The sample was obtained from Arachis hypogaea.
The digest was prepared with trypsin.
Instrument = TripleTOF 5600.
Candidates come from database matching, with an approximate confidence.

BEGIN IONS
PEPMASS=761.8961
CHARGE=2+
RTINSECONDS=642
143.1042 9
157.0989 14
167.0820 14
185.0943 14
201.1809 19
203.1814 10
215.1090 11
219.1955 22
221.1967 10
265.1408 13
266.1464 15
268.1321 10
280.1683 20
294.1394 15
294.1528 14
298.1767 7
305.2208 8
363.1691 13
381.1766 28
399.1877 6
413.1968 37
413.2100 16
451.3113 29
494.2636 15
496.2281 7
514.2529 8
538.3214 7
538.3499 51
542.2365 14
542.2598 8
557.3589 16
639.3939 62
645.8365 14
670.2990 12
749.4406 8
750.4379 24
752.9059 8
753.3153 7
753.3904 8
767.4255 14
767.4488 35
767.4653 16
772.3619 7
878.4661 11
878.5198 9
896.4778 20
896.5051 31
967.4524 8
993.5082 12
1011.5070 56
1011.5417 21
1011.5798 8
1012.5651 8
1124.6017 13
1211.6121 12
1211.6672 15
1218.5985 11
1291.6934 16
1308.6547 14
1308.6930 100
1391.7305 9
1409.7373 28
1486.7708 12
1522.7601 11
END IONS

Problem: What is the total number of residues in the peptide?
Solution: 11 residues.

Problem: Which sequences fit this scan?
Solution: [Acetyl]-ATPSLDEQTSK[iTRAQ8plex]
Confidence: 99%
Close rivals: none found

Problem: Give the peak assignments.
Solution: 294.14 -> b3-H2O, 298.18 -> internal PSL, 381.18 -> b4-H2O, 399.19 -> b4, 451.31 -> y1, 494.26 -> b5-H2O, 538.35 -> y2, 639.39 -> y3, 645.84 -> y9-H2O^2, 670.30 -> internal PSLDEQ, 749.44 -> y4-H2O, 750.44 -> y4-NH3, 752.91 -> p-H2O^2, 753.39 -> p-NH3^2, 767.45 -> y4, 896.51 -> y5, 967.45 -> b9-H2O, 993.51 -> y6-H2O, 1011.54 -> y6, 1124.60 -> y7, 1291.69 -> y9-NH3, 1308.69 -> y9, 1391.73 -> y10-H2O, 1409.74 -> y10

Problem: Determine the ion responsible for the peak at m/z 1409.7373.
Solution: Identity of m/z 1409.7373: y10 - the last 10 residues (TPSLDEQTSK), charge 1+.